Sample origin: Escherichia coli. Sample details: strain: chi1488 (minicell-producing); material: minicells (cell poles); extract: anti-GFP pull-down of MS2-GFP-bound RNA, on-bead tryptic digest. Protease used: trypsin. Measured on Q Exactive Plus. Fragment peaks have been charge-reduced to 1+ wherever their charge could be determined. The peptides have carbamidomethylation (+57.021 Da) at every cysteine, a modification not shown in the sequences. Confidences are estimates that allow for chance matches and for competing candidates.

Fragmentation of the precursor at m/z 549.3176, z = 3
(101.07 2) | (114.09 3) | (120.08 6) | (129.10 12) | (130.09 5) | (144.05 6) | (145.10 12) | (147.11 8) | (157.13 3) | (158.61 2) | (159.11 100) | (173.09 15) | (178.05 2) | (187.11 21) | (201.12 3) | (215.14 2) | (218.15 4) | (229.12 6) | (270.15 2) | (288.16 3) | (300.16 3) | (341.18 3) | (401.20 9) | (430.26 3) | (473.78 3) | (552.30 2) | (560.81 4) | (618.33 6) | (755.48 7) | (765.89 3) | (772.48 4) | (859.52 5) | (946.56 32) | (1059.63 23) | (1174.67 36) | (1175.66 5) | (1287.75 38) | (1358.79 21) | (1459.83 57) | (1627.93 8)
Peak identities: 129.10 y1-H2O, 130.09 y1-NH3, 145.10 TA-CO internal, 147.11 y1, 159.11 a2, 173.09 TA internal, 187.11 b2, 201.12 y2-NH3, 218.15 y2, 229.12 ID internal, 270.15 b3-H2O, 288.16 b3, 300.16 AID internal, 341.18 b4-H2O, 401.20 TAID internal, 473.78 y9 2+, 859.52 y8, 946.56 y9, 1059.63 y10, 1174.67 y11, 1287.75 y12, 1358.79 y13, 1459.83 y14
Peptide matches:
1) SVTAIDISSEKLALAK [confident, 99%]
Formula: C72H128N18O25
Calculated monoisotopic mass: 1644.9298 Da
Explained intensity: 86%
Cleavages seen: 9 of 15
Taxon: Escherichia coli
Precursor neutral mass: 1644.931 Da
Order taken from the database: S1-V2, S9-L14